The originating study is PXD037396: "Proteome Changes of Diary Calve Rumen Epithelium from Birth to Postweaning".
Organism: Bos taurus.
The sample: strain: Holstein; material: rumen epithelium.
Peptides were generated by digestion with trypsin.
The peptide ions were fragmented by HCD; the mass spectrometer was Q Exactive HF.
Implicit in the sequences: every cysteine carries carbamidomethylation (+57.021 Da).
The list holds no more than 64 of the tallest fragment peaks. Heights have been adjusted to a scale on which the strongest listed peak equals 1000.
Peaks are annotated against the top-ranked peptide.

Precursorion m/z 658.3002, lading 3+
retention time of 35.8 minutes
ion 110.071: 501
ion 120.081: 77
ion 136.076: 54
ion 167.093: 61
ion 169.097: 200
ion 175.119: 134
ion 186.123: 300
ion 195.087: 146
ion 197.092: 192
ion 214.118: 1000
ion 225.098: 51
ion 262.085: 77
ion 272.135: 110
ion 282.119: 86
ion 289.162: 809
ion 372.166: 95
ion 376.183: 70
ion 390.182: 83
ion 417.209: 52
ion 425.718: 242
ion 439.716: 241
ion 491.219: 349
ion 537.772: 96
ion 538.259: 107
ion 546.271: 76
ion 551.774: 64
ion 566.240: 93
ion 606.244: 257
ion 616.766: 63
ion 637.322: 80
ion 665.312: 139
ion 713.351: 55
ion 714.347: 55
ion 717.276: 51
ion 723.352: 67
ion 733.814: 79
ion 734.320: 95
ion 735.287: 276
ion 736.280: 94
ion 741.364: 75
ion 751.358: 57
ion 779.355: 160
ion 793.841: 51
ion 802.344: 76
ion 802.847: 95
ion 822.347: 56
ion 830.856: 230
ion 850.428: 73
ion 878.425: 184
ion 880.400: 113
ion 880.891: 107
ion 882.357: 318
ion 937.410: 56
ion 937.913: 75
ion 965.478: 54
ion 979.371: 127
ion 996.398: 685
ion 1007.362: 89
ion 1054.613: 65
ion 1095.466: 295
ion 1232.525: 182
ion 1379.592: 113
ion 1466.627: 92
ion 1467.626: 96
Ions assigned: [(175.12, "y1"), (289.16, "y2"), (491.22, "y4"), (606.24, "y5"), (735.29, "y6"), (882.36, "y7"), (996.40, "y8"), (1095.47, "y9"), (1232.53, "y10"), (616.77, "y10^2"), (1379.59, "y11"), (1466.63, "y12"), (733.81, "y12^2"), (802.34, "y13^2"), (830.86, "y14^2"), (937.41, "y16^2"), (214.12, "b2"), (741.36, "b7"), (878.43, "b8"), (439.72, "b8^2"), (546.27, "b10^2"), (272.14, "y2-17"), (717.28, "y6-18"), (979.37, "y8-17"), (822.35, "y14-17^2"), (197.09, "b2-17"), (723.35, "b7-18"), (186.12, "a2"), (850.43, "a8"), (167.09, "int GH-28"), (195.09, "int GH"), (225.10, "int HS"), (282.12, "int GHS"), (372.17, "int HSF"), (110.07, "Imm-H"), (120.08, "Imm-F"), (734.32, "y12^2 M+1"), (802.85, "y13^2 M+1"), (937.91, "y16^2 M+1"), (1467.63, "y12 M+1")]
Peptide: VNVGHSFHVNFEDSDNR
Confidence in the match: 99%
Alternative assignments: -
Explained intensity: 78%; Observed mass: 1971.879 Da; Specificity: one end was not made by the enzyme; Order not shown by the fragments: S14-D15